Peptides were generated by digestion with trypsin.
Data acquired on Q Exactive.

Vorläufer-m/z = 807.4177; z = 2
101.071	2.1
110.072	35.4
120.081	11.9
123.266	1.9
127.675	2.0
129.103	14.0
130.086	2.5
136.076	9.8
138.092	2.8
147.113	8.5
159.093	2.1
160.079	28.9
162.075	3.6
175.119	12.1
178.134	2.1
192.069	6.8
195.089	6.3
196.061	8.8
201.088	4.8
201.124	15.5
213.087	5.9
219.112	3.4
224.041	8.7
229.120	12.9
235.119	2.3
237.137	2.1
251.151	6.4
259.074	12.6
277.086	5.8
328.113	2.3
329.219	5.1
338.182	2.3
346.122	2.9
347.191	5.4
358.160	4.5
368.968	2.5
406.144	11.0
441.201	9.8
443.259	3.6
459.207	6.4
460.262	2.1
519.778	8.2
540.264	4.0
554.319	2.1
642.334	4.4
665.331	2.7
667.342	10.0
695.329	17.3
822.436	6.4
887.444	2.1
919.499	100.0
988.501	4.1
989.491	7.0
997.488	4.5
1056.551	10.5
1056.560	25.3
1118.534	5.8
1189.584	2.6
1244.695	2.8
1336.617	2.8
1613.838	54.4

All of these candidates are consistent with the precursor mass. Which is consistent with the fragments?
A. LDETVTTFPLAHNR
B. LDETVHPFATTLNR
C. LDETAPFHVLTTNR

Best fit: B

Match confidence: 99%
Annotation:
175.12,y_1
822.44,y_7
919.50,y_8
460.26,y_8++
1056.56,y_9
229.12,b_2
358.16,b_3
459.21,b_4
695.33,b_6
519.78,y_9-H2O++
441.20,b_4-H2O
540.26,b_5-H2O
201.12,a_2
667.34,a_6
219.11,int. FA
235.12,int. HP
237.14,int. VH
328.11,int. DET-H2O
338.18,int. TVH
346.12,int. DET
110.07,imm. H
120.08,imm. F